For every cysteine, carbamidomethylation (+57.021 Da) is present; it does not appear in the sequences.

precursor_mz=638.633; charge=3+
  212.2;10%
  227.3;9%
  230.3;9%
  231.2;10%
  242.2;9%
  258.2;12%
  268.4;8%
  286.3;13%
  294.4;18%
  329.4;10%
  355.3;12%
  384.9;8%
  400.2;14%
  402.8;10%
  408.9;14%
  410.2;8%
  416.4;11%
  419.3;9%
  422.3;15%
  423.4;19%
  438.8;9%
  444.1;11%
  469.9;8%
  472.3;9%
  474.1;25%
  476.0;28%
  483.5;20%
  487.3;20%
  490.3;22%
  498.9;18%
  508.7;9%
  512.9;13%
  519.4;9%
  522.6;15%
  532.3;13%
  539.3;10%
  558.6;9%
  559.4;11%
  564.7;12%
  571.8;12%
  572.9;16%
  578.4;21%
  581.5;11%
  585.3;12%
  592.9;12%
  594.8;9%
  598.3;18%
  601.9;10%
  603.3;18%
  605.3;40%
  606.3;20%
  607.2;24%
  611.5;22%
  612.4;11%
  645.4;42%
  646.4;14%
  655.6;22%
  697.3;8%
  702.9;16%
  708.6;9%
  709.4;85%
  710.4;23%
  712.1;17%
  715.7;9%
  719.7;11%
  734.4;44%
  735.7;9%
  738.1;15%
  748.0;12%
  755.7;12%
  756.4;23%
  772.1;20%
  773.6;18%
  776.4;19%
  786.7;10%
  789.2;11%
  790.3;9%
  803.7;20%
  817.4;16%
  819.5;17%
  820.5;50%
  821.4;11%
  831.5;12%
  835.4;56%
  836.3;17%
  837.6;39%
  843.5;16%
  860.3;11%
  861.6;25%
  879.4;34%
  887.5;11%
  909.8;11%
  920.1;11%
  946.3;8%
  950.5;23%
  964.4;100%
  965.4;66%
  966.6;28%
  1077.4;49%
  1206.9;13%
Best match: REGFDETEIQSAEKM(ox)K (very high, 99%)
Modifications: oxidation on M15
Chemical formula: C79H128N22O31S
Share of listed intensity explained: 39%
Bond coverage: 10 of 15
Explained peaks: 258.2 (a(2)), 422.3 (y(3)), 490.3 (b(4)), 539.3 (b(9)^2+), 603.3 (b(10)^2+), 605.3 (b(5)), 606.3 (b(5) M+1), 655.6 (y(11)^2+), 709.4 (y(6)), 710.4 (y(6) M+1), 734.4 (b(6)), 786.7 (y(13)^2+), 817.4 (b(7)-H2O), 835.4 (b(7)), 836.3 (b(7) M+1), 837.6 (y(7)), 879.4 (y(15)^2+), 950.5 (y(8)), 964.4 (b(8)), 965.4 (b(8) M+1), 1077.4 (b(9))

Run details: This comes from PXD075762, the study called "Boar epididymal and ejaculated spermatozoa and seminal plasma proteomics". This sample is of Sus scrofa domesticus origin. Sample conditions: strain: Pietrain; material: epididymal spermatozoa; health: mature fertile; fraction: gel band 19; extract: SDS extraction, SDS-PAGE in-gel tryptic digest. The proteins had been digested by trypsin. MS/MS on LTQ Orbitrap Velos, fragmentation by CID. MS2 resolution: low (0.5 m/z tolerance).